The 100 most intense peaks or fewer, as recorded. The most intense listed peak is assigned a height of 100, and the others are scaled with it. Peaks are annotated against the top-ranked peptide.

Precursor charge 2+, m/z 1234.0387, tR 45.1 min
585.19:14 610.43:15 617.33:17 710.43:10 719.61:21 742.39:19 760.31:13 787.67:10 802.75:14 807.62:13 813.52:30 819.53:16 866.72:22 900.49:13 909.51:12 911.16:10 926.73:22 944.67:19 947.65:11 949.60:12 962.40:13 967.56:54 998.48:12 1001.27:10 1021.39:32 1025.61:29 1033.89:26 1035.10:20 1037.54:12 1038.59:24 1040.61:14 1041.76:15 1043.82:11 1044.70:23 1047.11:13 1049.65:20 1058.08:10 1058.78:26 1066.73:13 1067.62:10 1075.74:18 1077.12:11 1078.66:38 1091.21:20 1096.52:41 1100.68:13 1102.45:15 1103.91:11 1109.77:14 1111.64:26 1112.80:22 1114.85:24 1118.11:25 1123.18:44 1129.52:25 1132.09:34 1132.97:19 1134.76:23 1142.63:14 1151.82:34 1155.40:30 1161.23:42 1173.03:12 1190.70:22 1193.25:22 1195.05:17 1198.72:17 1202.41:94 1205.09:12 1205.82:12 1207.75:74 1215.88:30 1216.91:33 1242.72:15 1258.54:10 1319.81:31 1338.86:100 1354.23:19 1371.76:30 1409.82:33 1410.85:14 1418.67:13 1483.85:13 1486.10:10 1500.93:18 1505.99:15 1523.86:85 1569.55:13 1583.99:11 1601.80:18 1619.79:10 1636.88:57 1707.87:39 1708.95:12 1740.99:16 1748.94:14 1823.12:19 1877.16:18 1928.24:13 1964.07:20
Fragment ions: 719.61 y7, 967.56 y9 +TM(+15.99), 1096.52 y10 +E, 1338.86 y12 +LE, 1409.82 y13 +A, 1523.86 y14 +N, 1636.88 y15 +L, 1707.87 y16 +A, 1823.12 y17 +D, 1091.21 y20^2 +DEN, 1198.72 y23^2 +SGA, 760.31 b8, 944.67 b10 +AL, 1242.72 b13 +NAL, 1371.76 b14 +E, 1500.93 b15 +E, 1601.80 b16 +T, 1748.94 b17 +M(+15.99), 1964.07 b19 +KS, 1132.09 b22^2 +EGL, 949.60 y9-H2O, 1078.66 y10-H2O, 742.39 b8-H2O, 813.52 b9-H2O, 1040.61 b11-H2O, 1111.64 b12-H2O, 1483.85 b15-NH3, 617.33 a7, 1112.80 b12-H2O isotope, 1410.85 y13 isotope, 1708.95 y16 isotope
Putative IDs:
1. ASGADENDALNALEETM(+15.99)KSEGLGE, almost certain
Elemental formula: C98H159N27O45S
Precursor mass error: -3.1 ppm
Explained intensity: 39%
Bonds covered: 15 of 23
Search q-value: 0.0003
From protein: Phosphocarrier protein HPr (ptsH, P08877)
Organism: Bacillus subtilis
Termini: one end was not made by the enzyme

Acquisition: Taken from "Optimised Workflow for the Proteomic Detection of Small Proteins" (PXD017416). The biological source of the sample is Bacillus subtilis subsp. subtilis str. 168. Protease used: trypsin. The fragments were produced by CID. Fragment m/z values are accurate only to about 0.5.